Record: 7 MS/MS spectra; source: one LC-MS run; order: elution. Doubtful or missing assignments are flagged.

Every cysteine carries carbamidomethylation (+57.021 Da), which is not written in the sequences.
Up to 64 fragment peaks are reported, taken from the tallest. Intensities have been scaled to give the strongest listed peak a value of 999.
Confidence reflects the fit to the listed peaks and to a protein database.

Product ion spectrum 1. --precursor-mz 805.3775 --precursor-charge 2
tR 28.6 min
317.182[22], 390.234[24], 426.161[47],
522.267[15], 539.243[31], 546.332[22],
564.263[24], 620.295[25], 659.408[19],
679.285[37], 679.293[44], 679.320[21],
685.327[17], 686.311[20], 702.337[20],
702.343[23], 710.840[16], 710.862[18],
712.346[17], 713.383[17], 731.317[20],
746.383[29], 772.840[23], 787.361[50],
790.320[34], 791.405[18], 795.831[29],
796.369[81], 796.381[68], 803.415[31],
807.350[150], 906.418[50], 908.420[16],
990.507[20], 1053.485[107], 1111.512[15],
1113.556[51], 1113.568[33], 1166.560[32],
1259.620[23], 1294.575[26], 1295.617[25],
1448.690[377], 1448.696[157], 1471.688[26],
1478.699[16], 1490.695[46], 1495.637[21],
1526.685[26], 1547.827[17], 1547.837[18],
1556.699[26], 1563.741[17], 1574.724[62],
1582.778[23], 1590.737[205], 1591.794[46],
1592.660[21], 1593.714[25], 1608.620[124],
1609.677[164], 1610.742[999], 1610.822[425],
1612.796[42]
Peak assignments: 564.263 -> y5 | 679.293 -> y6 +D | 807.350 -> y7 +Q | 906.418 -> y8 +V | 1053.485 -> y9 +F | 1166.560 -> y10 +I | 1295.617 -> y11 +E | 712.346 -> y12^2+ +Q | 790.320 -> y7-17 | 426.161 -> b4-17 | 539.243 -> b5-17 | 685.327 -> b6-18 | 686.311 -> b6-17 | 796.369 -> prec-17^2+
Potential peptides:
- QGQEIFVQDNESSK isolated at M+1 0.90
- Q(+0.98)GQEIFVQDNESSK 0.05
A deamidated peptide is hard to tell from a heavier isotope of the unmodified one.

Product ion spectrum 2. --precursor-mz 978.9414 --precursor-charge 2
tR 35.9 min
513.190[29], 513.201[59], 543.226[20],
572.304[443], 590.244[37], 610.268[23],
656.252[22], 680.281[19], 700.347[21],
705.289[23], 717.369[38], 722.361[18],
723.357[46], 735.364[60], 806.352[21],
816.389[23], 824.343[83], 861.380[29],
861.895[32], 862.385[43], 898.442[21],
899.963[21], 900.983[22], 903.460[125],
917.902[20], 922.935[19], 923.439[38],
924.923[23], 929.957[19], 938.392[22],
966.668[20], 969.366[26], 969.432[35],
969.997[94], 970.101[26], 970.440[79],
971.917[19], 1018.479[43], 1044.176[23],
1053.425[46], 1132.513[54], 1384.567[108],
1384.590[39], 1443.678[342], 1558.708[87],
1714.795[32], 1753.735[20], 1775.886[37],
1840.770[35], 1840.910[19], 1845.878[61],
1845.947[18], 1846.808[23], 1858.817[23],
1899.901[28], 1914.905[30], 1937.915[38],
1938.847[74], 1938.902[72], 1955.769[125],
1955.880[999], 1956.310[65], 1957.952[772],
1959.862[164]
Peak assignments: 572.304 -> y6 | 735.364 -> y7 +Y | 903.460 -> y9 +PA | 1018.479 -> y10 +D | 1132.513 -> y11 +N | 1443.678 -> y14 +PDV | 1558.708 -> y15 +D | 861.380 -> y16^2+ +Y | 513.201 -> b4 | 824.343 -> b7 +PDV | 938.392 -> b8 +N | 1053.425 -> b9 +D | 1384.567 -> b12 +PAY | 969.432 -> prec-18^2+ | 1955.880 -> prec
Potential peptides:
- AYYDPDVNDPAYPGVN(+0.98)GK isolated at M+1 0.75

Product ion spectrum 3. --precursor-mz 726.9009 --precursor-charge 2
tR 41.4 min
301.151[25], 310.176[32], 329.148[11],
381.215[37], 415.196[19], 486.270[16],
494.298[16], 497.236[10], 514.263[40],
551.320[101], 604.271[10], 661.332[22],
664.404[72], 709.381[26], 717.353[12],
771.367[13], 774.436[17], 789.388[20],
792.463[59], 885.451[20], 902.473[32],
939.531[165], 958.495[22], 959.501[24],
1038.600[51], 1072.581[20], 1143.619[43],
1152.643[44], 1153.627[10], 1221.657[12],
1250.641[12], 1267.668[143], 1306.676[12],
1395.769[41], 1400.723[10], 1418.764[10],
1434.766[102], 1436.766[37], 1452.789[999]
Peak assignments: 310.176 -> y2 +YK | 381.215 -> y3 +A | 494.298 -> y4 +L | 551.320 -> y5 +G | 664.404 -> y6 +I | 792.463 -> y7 +Q | 939.531 -> y8 +F | 1038.600 -> y9 +V | 1152.643 -> y10 +N | 1267.668 -> y11 +N(+0.98) | 1395.769 -> y12 +K | 301.151 -> b3 +GKN(+0.98) | 415.196 -> b4 +N | 514.263 -> b5 +V | 661.332 -> b6 +F | 789.388 -> b7 +Q | 902.473 -> b8 +I | 959.501 -> b9 +G | 1072.581 -> b10 +L | 1143.619 -> b11 +A | 1306.676 -> b12 +Y | 1250.641 -> y11-17 | 497.236 -> b5-17 | 885.451 -> b8-17 | 486.270 -> a5 | 1452.789 -> prec | 329.148 -> int. N(+0.98)NV
Potential peptides:
- GKN(+0.98)NVFQIGLAYK 0.95

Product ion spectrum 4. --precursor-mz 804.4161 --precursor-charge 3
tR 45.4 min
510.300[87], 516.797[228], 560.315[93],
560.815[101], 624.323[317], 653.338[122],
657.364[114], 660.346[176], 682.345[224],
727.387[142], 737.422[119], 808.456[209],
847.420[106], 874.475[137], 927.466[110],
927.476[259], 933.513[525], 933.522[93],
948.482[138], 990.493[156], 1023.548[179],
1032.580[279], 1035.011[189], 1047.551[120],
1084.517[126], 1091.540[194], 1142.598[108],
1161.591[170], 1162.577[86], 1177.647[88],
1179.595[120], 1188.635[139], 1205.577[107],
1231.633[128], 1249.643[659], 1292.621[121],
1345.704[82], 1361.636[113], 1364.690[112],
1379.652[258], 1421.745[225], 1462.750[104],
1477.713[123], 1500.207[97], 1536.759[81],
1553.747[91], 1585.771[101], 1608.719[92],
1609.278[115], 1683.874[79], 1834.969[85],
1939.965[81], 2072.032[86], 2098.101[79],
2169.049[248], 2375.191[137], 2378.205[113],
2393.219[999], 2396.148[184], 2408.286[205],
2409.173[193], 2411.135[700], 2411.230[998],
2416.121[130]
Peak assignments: 737.422 -> y6 | 808.456 -> y7 +A | 1023.548 -> y9 +NT | 1249.643 -> y11 +PE | 682.345 -> y12^2+ +N | 1462.750 -> y13 +V | 847.420 -> b7 | 948.482 -> b8 +T | 1047.551 -> b9 +V | 1161.591 -> b10 +N | 1231.633 -> y11-18 | 1585.771 -> b14-17
Potential peptides:
- SKENIQFTVNPENTALQFTTK isolated at M+1 0.90

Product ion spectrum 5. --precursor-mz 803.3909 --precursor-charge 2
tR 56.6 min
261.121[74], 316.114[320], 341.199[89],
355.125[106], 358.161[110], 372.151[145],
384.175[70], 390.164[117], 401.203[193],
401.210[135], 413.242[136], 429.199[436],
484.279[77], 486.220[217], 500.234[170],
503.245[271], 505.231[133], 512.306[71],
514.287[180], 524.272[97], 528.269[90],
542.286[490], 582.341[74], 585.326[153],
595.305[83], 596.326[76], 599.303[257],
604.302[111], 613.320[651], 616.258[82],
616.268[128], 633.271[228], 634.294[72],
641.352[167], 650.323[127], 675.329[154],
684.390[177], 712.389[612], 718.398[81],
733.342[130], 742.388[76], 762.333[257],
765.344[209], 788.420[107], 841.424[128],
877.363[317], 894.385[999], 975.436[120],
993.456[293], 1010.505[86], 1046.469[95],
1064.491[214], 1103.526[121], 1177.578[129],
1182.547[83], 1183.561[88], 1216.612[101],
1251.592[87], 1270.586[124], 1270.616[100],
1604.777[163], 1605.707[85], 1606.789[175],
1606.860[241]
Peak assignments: 634.294 -> y5 | 765.344 -> y6 +M | 894.385 -> y7 +Q(+0.98) | 993.456 -> y8 +V | 413.242 -> b4 | 484.279 -> b5 +A | 613.320 -> b6 +E | 712.389 -> b7 +V | 841.424 -> b8 +Q(+0.98) | 877.363 -> y7-17 | 975.436 -> y8-18 | 595.305 -> b6-18 | 585.326 -> a6 | 358.161 -> int. EVQ(+0.98) | 429.199 -> int. EAEV
Potential peptides:
- AVLEAEVQ(+0.98)MCGELR 0.80

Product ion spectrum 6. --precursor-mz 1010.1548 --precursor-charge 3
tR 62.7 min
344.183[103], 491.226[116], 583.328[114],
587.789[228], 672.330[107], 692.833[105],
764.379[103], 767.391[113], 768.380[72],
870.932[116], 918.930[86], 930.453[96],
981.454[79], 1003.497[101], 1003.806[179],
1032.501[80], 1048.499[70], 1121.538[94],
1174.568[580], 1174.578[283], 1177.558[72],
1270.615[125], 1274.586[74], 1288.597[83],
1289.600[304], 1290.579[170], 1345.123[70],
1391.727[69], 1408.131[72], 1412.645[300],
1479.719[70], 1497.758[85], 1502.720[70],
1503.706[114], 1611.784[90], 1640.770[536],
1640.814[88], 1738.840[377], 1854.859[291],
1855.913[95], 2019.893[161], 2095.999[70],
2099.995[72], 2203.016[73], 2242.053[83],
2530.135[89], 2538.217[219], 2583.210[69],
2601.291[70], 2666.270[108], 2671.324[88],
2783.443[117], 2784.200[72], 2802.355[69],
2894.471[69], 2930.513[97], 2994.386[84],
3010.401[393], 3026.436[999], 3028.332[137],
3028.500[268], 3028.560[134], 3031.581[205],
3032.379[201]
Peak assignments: 767.391 -> y6 | 930.453 -> y7 +Y | 1174.578 -> y9 +PF | 587.789 -> y9^2+ | 1289.600 -> y10 +D | 1503.706 -> y12 +N(+0.98)V | 491.226 -> b5 | 1412.645 -> b13 | 1640.770 -> b15 +LN(+0.98) | 1854.859 -> b17 +VD | 2538.217 -> b22 | 2666.270 -> b23 +Q | 918.930 -> b17-18^2+
Potential peptides:
- AANSFAEDKPAYFLN(+0.98)VDPFYYIQTDK 0.80
- AANSFAEDKPAYFLNVDPFYYIQTDK isolated at M+1 0.05
A deamidated peptide is hard to tell from a heavier isotope of the unmodified one.

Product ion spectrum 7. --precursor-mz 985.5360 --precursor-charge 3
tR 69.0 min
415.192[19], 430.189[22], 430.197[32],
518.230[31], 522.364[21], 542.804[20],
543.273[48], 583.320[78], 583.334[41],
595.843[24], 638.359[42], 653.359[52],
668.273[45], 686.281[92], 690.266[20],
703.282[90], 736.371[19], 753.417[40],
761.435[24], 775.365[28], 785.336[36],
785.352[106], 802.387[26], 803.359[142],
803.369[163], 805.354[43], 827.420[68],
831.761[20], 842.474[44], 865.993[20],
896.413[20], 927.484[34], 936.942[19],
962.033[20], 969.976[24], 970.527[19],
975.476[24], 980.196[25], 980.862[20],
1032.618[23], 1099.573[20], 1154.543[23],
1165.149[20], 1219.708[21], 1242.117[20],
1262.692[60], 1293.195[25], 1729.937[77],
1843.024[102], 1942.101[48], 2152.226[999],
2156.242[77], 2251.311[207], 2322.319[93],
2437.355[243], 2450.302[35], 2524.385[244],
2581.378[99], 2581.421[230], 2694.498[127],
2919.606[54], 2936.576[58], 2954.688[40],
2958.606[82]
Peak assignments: 1262.692 -> y11 | 1729.937 -> y16 | 1843.024 -> y17 +L | 1942.101 -> y18 +V | 2152.226 -> y20 +PI | 2251.311 -> y21 +V | 2322.319 -> y22 +A | 2437.355 -> y23 +N(+0.98) | 2524.385 -> y24 +S | 2581.421 -> y25 +G | 2694.498 -> y26 +L | 518.230 -> b5 | 803.359 -> b8 +N(+0.98)AV | 686.281 -> b7-18 | 785.352 -> b8-18 | 775.365 -> a8
Potential peptides:
- EMLGSN(+0.98)AVPIVLPIGAEEDFKGVVDLIK 0.90

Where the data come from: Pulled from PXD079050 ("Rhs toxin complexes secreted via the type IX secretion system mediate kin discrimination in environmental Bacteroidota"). This one is from Chryseobacterium nematophagum. Experimental condition: material: culture supernatant (secreted proteins); time: overnight culture; extract: TCA precipitation. The peptides come from proteins digested with trypsin. Which instrument? timsTOF HT.